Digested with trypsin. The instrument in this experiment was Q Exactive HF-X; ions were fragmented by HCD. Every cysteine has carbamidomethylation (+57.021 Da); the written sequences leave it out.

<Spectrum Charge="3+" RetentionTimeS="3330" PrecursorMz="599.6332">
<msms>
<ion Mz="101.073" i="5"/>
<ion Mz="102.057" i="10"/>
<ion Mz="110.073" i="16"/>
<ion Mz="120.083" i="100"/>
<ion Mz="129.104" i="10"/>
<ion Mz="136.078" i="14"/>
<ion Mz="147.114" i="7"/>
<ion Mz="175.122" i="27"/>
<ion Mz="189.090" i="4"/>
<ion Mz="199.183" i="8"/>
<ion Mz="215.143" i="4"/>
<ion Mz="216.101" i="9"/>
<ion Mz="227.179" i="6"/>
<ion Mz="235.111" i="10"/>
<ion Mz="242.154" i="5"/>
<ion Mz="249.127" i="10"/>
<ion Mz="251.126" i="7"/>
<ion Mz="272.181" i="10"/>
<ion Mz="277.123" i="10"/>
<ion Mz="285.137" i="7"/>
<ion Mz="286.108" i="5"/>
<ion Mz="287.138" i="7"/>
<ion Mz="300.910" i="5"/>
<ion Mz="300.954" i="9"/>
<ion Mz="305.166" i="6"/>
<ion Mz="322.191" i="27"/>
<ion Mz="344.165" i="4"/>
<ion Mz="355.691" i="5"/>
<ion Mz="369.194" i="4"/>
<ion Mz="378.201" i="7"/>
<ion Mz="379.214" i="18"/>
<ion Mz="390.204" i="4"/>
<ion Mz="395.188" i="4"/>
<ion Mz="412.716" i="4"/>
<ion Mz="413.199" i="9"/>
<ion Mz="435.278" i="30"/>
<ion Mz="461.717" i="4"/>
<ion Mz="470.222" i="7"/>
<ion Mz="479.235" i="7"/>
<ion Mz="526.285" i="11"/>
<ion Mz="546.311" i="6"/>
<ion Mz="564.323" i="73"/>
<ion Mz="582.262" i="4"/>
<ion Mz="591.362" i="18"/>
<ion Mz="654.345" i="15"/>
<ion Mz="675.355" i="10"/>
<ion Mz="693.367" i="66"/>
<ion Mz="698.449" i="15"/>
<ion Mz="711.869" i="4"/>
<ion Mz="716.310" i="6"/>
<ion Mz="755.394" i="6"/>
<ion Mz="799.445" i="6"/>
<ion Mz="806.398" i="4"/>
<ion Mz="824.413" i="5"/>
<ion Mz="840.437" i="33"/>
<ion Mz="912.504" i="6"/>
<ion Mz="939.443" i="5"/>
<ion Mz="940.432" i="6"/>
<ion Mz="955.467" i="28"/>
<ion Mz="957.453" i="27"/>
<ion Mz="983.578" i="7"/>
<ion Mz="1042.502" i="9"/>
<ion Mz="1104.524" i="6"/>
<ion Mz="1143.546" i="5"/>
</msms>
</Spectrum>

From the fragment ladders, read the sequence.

The precursor is at m/z 599.6332, its charge is 3+, and its neutral mass is 1795.878 Da.

Series: y; read from: C-terminus; start: water plus a proton (19.018):
y1 175.122: +156.104 = R
y2 322.191: +147.069 = F
y3 435.278: +113.087 = L/I
y4 564.323: +129.045 = E
y5 693.367: +129.044 = E
y6 840.437: +147.070 = F
y7 955.467: +115.030 = D
y8 1042.502: +87.035 = S
y9 1143.546: +101.044 = T
The whole peptide (MH+) lies 653.34 above the last y ion, matching an unassigned stretch

For the b series, read from the N-terminus and start from a proton (1.007):
b2 242.154: +241.147 = maybe L/I + Q; order not shown
b3 379.214: +137.060 = H
b4 526.285: +147.071 = F
b5 654.345: +128.060 = Q
b6 755.394: +101.049 = T
b8 957.453: +202.059 = maybe A + M, or D + S; order not shown
b9 1104.524: +147.071 = F

These steps get as far as [gap 241.147]HFQTSDFEELFR, leaving the gaps open. Any L could be I.

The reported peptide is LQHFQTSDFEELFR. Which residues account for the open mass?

Gap 241.147 -> LQ (241.143)
Calculated mass 1795.853 Da; observed 1795.878 Da.

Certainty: very strong
Fragment matches: {"101.073": "Imm-Q", "102.057": "Imm-E", "110.073": "Imm-H", "120.083": "Imm-F", "175.122": "y1", "189.090": "int(TS)", "242.154": "b2", "249.127": "int(FE-CO)", "277.123": "int(FE)", "285.137": "int(HF)", "305.166": "y2-NH3", "322.191": "y2", "369.194": "b6-H2O++", "378.201": "b6++", "379.214": "b3", "412.716": "b7-H2O++", "413.199": "int(QHF)", "435.278": "y3", "470.222": "b8-H2O++", "479.235": "b8++", "526.285": "b4", "546.311": "y4-H2O", "564.323": "y4", "654.345": "b5", "675.355": "y5-H2O", "693.367": "y5", "755.394": "b6", "824.413": "b7-H2O", "840.437": "y6", "939.443": "b8-H2O", "940.432": "b8-NH3", "955.467": "y7", "957.453": "b8", "1042.502": "y8", "1104.524": "b9", "1143.546": "y9"}